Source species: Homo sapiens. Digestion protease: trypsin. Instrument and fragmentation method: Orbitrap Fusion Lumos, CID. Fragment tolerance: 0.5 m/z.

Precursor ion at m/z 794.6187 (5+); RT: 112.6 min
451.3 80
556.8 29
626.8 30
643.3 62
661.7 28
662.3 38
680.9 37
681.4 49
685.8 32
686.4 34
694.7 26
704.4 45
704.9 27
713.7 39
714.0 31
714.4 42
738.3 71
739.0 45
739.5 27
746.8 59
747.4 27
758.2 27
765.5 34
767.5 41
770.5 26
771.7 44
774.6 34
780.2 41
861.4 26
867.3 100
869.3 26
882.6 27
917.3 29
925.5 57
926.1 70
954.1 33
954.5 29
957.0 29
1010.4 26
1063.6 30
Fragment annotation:
* 451.3 = y1
* 925.5 = y5
* 765.5 = y4
* 747.4 = y4-H2O
Best candidate: (tmtpro)-TAFQEALDAAGDK(tmtpro)LVVVDFSATWC(cam)GPC(cam)K(tmtpro)
How sure: tentative, 60%
Runners-up: none